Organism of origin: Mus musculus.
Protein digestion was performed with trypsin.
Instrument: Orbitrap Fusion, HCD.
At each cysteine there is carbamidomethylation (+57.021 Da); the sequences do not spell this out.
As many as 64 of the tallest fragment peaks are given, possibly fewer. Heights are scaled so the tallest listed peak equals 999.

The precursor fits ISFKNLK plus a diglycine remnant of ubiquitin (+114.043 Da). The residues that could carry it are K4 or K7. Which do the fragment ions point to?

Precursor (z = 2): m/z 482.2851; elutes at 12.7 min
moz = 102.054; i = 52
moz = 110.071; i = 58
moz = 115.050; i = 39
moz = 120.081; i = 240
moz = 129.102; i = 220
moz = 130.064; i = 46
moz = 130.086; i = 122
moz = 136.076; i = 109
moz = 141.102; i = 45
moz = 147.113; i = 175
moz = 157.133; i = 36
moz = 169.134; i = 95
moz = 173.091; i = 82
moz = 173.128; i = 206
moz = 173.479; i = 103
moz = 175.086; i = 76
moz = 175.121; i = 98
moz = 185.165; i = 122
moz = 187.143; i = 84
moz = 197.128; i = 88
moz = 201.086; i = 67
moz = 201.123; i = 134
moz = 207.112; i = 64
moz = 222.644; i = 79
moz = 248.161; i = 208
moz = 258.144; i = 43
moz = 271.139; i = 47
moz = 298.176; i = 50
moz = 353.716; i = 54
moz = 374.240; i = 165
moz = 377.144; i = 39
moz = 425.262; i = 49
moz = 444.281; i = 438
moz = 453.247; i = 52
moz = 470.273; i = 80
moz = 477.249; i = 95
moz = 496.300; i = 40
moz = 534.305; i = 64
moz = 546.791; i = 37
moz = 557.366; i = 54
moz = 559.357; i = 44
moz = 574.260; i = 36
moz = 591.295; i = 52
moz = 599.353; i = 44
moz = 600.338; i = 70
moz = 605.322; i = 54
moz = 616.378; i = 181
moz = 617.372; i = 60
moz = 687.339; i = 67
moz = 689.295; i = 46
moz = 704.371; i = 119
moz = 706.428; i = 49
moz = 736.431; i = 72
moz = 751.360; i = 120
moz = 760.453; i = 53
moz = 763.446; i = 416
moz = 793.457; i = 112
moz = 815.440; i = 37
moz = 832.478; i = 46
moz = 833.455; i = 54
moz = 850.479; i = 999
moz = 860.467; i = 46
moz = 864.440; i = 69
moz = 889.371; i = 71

When tested against y1+ at 147.113 and b5+ at 704.371, the placement at K4 holds and the placement at K7 does not. The location is K4: ISFK(gg)NLK.

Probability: 99%
Peaks accounted for: 120.081 = imm F | 129.102 = y1-H2O+ | 130.086 = y1-NH3+ | 147.113 = y1+ | 173.128 = a2+ | 201.123 = b2+ | 374.240 = y3+ | 470.273 = internal K(gg)NL | 477.249 = internal SFK(gg) | 599.353 = y4-NH3+ | 616.378 = y4+ | 704.371 = b5+ | 763.446 = y5+ | 833.455 = y6-NH3+ | 850.479 = y6+